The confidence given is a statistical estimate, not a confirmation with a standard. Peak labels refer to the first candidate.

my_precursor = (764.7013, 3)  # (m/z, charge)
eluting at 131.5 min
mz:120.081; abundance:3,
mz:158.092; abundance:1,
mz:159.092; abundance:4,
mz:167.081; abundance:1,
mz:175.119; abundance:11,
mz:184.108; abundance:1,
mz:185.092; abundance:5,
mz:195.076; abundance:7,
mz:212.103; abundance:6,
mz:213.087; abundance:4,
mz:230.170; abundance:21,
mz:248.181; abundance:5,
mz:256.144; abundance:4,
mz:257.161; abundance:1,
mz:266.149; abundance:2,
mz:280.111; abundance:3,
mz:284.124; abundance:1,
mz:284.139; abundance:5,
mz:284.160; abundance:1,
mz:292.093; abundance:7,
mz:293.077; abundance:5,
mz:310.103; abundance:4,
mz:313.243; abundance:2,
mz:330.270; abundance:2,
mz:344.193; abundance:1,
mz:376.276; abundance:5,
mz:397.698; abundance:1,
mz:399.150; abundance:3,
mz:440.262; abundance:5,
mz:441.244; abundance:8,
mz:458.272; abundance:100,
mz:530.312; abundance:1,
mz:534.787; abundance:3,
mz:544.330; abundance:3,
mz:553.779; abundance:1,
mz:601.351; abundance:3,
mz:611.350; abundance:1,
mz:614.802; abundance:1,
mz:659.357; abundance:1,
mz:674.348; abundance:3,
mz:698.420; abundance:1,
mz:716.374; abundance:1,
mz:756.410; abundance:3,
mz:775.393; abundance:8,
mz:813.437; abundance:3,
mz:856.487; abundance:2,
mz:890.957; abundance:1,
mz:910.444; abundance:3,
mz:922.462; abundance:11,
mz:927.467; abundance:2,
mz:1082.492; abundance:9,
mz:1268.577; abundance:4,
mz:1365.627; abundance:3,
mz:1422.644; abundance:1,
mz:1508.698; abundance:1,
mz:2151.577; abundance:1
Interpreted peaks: 120.081 imm. F, 158.092 y1-NH3+, 159.092 imm. W, 167.081 internal-PS-H2O, 175.119 y1+, 184.108 a2+, 185.092 internal-PS, 195.076 b2-NH3+, 212.103 b2+, 213.087 internal-PD, 230.170 tag ion, 256.144 internal-PW-CO, 257.161 y2-NH3+, 266.149 internal-PSV-H2O, 284.124 internal-PDA, 284.139 internal-PW, 284.160 internal-PSV, 310.103 b3-NH3+, 344.193 y3-NH3+, 399.150 internal-PDAD, 440.262 y4-H2O+, 441.244 y4-NH3+, 458.272 y4+, 530.312 internal-DK[+229.1629]G, 544.330 internal-ADK[+229.1629], 601.351 internal-ADK[+229.1629]G, 659.357 internal-DADK[+229.1629], 674.348 y6+, 698.420 internal-K[+229.1629]GPW, 756.410 internal-PDADK[+229.1629], 775.393 y7+, 910.444 b7-NH3+, 922.462 y8+, 927.467 b7+, 1082.492 y9+, 1268.577 y10+, 1365.627 y11+, 1422.644 y12+
Putative peptide: NPDADK[+229.1629]GPWC[+57.0215]FTTDPSVR
Estimated confidence: confident
Modified residues: a TMT 6/10/11-plex tag on K6 and carbamidomethylation on C10
Calculated mass: 2291.0844 Da
Precursor mass error: -1.0 ppm
Intensity explained: 85%
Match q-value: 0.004
Source protein: Plasminogen (PLG, P00747)
Protein's organism: Homo sapiens
Observed mass: 2291.082 Da
Order taken from the database: N1-P2, D3-K6, T13-D14, P15-V17

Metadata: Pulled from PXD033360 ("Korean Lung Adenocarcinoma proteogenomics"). organism=Homo sapiens. Sample conditions: material: lung tissue; clinical group: never-smoker lung adenocarcinoma without EGFR or ALK alteration; extract: tryptic peptides, high-pH reversed-phase fraction, global proteome; fraction: 3. Digest: trypsin. Fragmentation: HCD; instrument: Q Exactive.